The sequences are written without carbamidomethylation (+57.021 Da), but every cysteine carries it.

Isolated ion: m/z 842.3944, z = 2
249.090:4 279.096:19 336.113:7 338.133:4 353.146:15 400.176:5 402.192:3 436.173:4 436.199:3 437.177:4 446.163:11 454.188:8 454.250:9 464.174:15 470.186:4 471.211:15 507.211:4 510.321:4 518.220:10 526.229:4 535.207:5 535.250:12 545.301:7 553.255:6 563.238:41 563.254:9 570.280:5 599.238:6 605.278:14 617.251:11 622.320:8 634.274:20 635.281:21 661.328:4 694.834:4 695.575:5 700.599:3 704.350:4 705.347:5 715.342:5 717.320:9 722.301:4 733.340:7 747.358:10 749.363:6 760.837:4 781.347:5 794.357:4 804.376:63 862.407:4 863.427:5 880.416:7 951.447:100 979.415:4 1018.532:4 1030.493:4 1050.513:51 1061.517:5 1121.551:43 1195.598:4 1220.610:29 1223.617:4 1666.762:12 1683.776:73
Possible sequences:
1. YDGQVAVFGSDLQER, high, 99%
Modifications: none | Molecular formula: C73H110N20O26 | Error: -9.4 ppm | Matched intensity: 67% | Source protein: Ubiquitin-like modifier-activating enzyme 1 (UBA1, A3KMV5) | Position in protein: 451-465
Ion assignments:
- 951.447: y8+
- 1683.776: parent+
- 804.376: y7+
- 1050.513: y9+
- 1121.551: y10+
- 563.238: b5+
- 1220.610: y11+
- 634.274: b6+
- 279.096: b2+
- 464.174: b4+
- 535.250: a5+
- 446.163: b4-H2O+
- 617.251: b6-NH3+
- 747.358: y6+
- 733.340: b7+
- 545.301: y4+
- 880.416: b8+
- 336.113: b3+
- 705.347: a7+
- 715.342: b7-H2O+
- 862.407: b8-H2O+
- 694.834: y13-NH3++

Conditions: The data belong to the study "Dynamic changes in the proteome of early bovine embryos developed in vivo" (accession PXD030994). Sample species: Bos taurus. Experimental condition: strain: Holstein (donor dams); material: pooled embryos; setting: developed in vivo; time: blastocyst. Proteins were cut into peptides with trypsin. Instrument: timsTOF Pro.